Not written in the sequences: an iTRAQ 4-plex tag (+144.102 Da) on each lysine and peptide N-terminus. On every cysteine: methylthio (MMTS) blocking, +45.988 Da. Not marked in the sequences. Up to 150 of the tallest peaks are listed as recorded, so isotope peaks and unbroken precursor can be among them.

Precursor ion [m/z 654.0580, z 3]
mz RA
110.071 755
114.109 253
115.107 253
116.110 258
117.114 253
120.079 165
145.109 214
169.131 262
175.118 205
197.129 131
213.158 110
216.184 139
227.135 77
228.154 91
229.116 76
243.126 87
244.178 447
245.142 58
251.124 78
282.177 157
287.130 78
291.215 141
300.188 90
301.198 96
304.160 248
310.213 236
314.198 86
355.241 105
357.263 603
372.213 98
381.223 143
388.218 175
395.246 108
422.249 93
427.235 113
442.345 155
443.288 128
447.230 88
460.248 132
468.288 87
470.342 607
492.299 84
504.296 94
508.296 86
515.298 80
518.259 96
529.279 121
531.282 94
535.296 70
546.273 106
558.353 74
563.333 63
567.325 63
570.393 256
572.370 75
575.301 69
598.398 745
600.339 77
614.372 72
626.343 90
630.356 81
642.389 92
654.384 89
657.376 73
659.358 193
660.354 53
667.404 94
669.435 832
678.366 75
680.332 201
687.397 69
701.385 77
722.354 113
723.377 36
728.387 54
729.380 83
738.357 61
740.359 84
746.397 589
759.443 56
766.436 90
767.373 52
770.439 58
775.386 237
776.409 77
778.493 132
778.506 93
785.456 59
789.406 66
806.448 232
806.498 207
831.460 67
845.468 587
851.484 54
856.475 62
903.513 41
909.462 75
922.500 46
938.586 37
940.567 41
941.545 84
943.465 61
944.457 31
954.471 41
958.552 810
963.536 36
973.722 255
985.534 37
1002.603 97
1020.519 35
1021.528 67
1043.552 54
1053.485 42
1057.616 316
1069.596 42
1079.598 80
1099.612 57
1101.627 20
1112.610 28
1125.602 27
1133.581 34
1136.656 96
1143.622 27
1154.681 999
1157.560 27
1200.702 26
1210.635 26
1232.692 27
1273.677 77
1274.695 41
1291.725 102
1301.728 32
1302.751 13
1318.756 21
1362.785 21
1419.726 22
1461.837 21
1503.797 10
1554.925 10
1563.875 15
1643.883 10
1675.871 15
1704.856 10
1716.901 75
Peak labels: 110.071 (H immonium); 114.109 (reporter ion); 115.107 (reporter ion); 116.110 (reporter ion); 117.114 (reporter ion); 145.109 (tag ion); 169.131 (internal PV-CO); 175.118 (y1); 197.129 (internal PV); 213.158 (internal VL); 216.184 (a1); 244.178 (b1); 282.177 (internal LVS-H2O); 287.130 (y2-NH3); 300.188 (internal LVS); 304.160 (y2); 310.213 (internal PVL); 357.263 (b2); 395.246 (b6-NH3^2); 442.345 (a3); 470.342 (b3); 558.353 (b9^2); 598.398 (b4); 642.389 (b11-H2O^2); 659.358 (y5); 669.435 (b5); 728.387 (y6-H2O); 729.380 (y6-NH3); 746.397 (y6); 778.506 (a6); 806.498 (b6); 845.468 (y7); 958.552 (y8); 1002.603 (b8); 1057.616 (y9); 1136.656 (y10-H2O); 1154.681 (y10); 1291.725 (y11); 1362.785 (y12)
Plausible peptides:
- VLLQAHPVLVSLLEER, 99%
Mods: only the fixed ones | Theoretical neutral mass: 1959.1639 Da | Precursor error: -6.0 ppm | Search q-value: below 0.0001 | Protein: DUF1858 domain-containing protein (DN052_05455, A0A2W1K7Q5) | Order not shown by the fragments: L12-E14

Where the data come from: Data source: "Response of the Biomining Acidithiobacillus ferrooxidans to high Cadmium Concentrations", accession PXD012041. Organism of origin: Acidithiobacillus ferrooxidans ATCC 53993. The study asks how the biomining acidophile Acidithiobacillus ferrooxidans ATCC 53993 copes with high cadmium concentrations. Cells grown without cadmium, cells adapted to 100 mM CdSO4 and cells given a 60 min shock in 75 mM CdSO4 were compared by iTRAQ 4-plex quantitative proteomics. The three labelled samples were pooled into one mix, which was injected three times as technical replicates. Sample details: strain: ATCC 53993; material: cells; itraq mix: control (114), adapted to 100 mM CdSO4 (115), 60 min shock in 75 mM CdSO4 (116). Digestion: trypsin. The peptides were measured on TripleTOF 5600.